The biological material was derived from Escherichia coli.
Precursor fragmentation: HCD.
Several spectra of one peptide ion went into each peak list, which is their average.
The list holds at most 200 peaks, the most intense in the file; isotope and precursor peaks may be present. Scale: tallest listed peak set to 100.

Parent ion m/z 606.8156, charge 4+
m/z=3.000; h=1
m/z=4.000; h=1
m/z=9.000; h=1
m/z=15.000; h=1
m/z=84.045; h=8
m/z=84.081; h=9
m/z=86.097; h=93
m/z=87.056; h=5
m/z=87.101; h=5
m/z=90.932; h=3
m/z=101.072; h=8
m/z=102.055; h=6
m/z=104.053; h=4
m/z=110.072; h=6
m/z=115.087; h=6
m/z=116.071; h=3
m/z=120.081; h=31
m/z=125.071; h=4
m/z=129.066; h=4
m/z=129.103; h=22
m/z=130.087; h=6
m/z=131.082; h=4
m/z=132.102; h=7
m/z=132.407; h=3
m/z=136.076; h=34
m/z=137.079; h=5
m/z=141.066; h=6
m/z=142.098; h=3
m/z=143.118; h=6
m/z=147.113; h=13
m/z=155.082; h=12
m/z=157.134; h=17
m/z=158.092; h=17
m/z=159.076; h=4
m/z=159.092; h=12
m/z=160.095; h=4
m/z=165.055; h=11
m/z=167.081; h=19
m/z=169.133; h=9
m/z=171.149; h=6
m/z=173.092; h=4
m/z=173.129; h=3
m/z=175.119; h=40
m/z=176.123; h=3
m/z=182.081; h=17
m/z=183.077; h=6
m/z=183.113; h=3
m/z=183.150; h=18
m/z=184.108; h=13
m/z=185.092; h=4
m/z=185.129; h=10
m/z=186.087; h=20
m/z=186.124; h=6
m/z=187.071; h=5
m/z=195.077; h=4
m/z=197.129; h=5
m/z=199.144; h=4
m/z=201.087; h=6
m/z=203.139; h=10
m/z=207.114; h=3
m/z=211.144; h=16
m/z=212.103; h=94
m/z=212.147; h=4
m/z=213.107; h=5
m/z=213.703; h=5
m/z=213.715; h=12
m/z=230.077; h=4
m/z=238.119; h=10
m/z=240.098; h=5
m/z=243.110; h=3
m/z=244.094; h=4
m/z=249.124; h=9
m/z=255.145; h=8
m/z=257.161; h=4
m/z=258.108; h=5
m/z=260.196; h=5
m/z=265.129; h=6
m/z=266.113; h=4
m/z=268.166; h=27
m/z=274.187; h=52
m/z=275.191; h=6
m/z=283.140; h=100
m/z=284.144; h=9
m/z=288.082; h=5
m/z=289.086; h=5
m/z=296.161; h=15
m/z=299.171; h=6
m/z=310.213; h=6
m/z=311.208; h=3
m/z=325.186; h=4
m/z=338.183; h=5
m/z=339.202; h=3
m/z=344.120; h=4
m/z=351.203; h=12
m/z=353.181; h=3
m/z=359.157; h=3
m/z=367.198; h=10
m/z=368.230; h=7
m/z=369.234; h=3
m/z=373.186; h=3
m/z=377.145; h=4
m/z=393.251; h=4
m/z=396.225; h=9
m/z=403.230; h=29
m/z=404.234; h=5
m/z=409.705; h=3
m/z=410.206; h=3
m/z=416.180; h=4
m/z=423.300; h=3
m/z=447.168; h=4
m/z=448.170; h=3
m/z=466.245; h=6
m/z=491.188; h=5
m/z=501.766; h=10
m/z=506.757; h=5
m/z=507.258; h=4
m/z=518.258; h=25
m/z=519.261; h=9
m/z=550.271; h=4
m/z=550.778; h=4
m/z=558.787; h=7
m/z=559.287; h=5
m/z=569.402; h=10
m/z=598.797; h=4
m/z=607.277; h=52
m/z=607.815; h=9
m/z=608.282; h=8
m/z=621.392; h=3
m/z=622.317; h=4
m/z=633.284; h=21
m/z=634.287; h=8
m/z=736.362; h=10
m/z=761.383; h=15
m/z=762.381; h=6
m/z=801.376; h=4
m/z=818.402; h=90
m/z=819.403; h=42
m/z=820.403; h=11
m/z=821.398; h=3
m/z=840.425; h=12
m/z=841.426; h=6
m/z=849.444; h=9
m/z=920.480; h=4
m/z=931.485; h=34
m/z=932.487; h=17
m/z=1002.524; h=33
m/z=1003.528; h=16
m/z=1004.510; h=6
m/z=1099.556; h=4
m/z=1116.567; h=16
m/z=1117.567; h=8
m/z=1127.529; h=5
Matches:
1) KDGISYTFSIVPNALGKDDEVR (very likely, 90%)
Modifications: none
Formula: C107H170N28O36
Calculated mass: 2423.2333 Da
Taxon: Escherichia coli
Matched peaks: y(1) +R at 175.12; y(2) +V at 274.19; y(3) +E at 403.23; y(4) +D at 518.26; y(5) +D at 633.28; y(6) +K at 761.38; y(7) +G at 818.40; y(7)++ at 409.71; y(8) +L at 931.49; y(8)++ at 466.25; y(9) +A at 1002.52; y(9)++ at 501.77; y(10) +N at 1116.57; y(10)++ at 558.79; y(1)-NH3 at 158.09; y(2)-NH3 at 257.16; y(7)-NH3 at 801.38; y(10)-NH3++ at 550.27; y(11)-NH3++ at 598.80; b(3)-H2O at 283.14; b(4)-H2O at 396.23; internal-AL-CO at 157.13; internal-VP-CO at 169.13; internal-PN-CO at 184.11; internal-AL at 185.13; internal-NA at 186.09; internal-GK at 186.12; internal-VP at 197.13; internal-PN at 212.10; internal-TF at 249.12; internal-NAL at 299.17; internal-IVP at 310.21; internal-KDD at 359.16; internal-GKDD at 416.18; imm. E-H2O at 84.05; imm. K-NH3 at 84.08; imm. L/I at 86.10; imm. N at 87.06; imm. E at 102.06; imm. F at 120.08; imm. Y at 136.08; imm. L/I iso1 at 87.10; imm. Y iso1 at 137.08; y(1) iso1 at 176.12; internal-PN iso1 at 213.11; y(2) iso1 at 275.19; b(3)-H2O iso1 at 284.14; y(3) iso1 at 404.23; y(7)++ iso1 at 410.21; y(4) iso1 at 519.26; y(10)-NH3++ iso1 at 550.78; y(10)++ iso1 at 559.29; y(5) iso1 at 634.29; y(6) iso1 at 762.38; y(7) iso1 at 819.40; y(7) iso2 at 820.40; y(7) iso3 at 821.40; y(8) iso1 at 932.49; y(9) iso1 at 1003.53; y(10) iso1 at 1117.57